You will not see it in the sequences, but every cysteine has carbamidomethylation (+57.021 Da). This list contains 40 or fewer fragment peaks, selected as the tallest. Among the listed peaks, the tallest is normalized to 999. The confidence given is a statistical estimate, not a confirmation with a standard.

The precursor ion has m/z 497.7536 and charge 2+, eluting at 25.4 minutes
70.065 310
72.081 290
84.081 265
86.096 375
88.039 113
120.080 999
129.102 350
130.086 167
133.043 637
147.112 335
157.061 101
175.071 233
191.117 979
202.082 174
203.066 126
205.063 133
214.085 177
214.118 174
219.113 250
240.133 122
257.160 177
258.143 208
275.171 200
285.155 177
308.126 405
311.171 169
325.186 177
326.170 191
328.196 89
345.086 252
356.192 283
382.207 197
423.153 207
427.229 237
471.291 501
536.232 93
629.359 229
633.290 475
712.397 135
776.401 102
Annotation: imm. P 70.065, imm. V 72.081, imm. K-NH3 84.081, imm. F 120.080, y1-H2O 129.102, y1-NH3 130.086, y1 147.112, a2 191.117, internal-M(+15.99)G 205.063, b2 219.113, y2-H2O 257.160, y2-NH3 258.143, y2 275.171, internal-PVQ 325.186, y4 471.291, y6 629.359, y7-CH4SO 712.397, y7 776.401
Likeliest peptide: AFM(+15.99)GTPVQK (prob. 0.99)
Modifications: oxidation on M3 | Calculated monoisotopic mass: 993.4954 Da | Explained intensity: 54% | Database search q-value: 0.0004 | Source protein: Proliferation marker protein Ki-67 (MKI67, P46013) | Measured neutral mass: 993.493 Da

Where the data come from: Species in the dataset: Caenorhabditis elegans and Homo sapiens. The enzyme used for digestion was trypsin. How were the spectra acquired? On Q Exactive HF, using HCD.